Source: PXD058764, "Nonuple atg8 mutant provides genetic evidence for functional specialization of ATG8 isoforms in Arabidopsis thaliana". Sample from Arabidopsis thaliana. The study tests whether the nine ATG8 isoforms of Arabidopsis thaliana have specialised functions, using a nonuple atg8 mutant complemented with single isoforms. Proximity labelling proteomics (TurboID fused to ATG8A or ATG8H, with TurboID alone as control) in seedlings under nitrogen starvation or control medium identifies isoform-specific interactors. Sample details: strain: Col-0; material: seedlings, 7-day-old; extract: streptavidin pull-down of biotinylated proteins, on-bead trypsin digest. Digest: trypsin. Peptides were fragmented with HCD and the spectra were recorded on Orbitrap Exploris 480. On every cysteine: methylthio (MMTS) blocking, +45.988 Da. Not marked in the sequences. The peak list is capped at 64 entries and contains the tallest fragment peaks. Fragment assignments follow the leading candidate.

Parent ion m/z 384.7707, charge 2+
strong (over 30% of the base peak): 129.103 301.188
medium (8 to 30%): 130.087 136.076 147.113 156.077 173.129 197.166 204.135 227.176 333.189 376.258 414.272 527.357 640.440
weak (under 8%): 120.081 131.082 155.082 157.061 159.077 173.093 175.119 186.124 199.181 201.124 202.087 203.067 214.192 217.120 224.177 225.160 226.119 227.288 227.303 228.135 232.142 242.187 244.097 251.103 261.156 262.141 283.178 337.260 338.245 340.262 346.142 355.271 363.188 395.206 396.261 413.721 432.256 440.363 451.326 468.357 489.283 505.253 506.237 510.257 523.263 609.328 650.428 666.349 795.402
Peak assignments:
| m/z | ion |
|---|---|
| 147.113 | y1 |
| 204.135 | y2 |
| 301.188 | y3 |
| 414.272 | y4 |
| 527.357 | y5 |
| 640.440 | y6 |
| 242.187 | b2 |
| 355.271 | b3 |
| 468.357 | b4 |
| 129.103 | y1-H2O |
| 130.087 | y1-NH3 |
| 186.124 | y2-H2O |
| 283.178 | y3-H2O |
| 396.261 | y4-H2O |
| 224.177 | b2-H2O |
| 225.160 | b2-NH3 |
| 337.260 | b3-H2O |
| 338.245 | b3-NH3 |
| 451.326 | b4-NH3 |
| 214.192 | a2 |
| 440.363 | a4 |
| 376.258 | prec-NH3++ |
| 155.082 | internal PG |
| 199.181 | internal LI-CO |
| 227.176 | internal LI |
| 340.262 | internal LII |
Peptide matches:
1. KLIIPGK (prob. 99%)
Modifications: none | Formula: C37H69N9O8 | Calculated monoisotopic mass: 767.5269 Da | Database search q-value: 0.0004 | Neutral mass: 767.527 Da